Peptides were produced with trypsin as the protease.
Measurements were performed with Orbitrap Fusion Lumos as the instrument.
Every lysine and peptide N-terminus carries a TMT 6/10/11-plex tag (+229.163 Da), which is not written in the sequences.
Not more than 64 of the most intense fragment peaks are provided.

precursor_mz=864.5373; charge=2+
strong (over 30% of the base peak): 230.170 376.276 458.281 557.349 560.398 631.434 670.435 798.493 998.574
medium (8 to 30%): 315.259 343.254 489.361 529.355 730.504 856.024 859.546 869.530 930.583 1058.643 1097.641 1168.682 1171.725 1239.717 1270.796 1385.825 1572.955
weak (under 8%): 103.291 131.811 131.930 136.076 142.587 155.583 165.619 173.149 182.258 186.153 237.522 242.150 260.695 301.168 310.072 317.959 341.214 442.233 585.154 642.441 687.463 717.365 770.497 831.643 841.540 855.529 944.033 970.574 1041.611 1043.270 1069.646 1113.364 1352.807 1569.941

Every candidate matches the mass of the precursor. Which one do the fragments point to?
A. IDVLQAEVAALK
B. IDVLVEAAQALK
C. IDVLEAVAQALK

Select A (IDVLQAEVAALK).

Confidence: confident
Fragment matches:
* 230.170 = whole tag
* 242.150 = internal LQ
* 315.259 = a1
* 343.254 = b1
* 376.276 = y1
* 442.233 = internal LQAE
* 458.281 = b2
* 489.361 = y2
* 529.355 = a3
* 557.349 = b3
* 560.398 = y3
* 631.434 = y4
* 642.441 = a4
* 670.435 = b4
* 730.504 = y5
* 770.497 = a5
* 798.493 = b5
* 841.540 = y6-H2O
* 855.529 = p-H2O^2+
* 856.024 = p-NH3^2+
* 859.546 = y6
* 869.530 = b6
* 930.583 = y7
* 970.574 = a7
* 998.574 = b7
* 1041.611 = y8-NH3
* 1058.643 = y8
* 1069.646 = a8
* 1097.641 = b8
* 1168.682 = b9
* 1171.725 = y9
* 1239.717 = b10
* 1270.796 = y10
* 1352.807 = b11
* 1385.825 = y11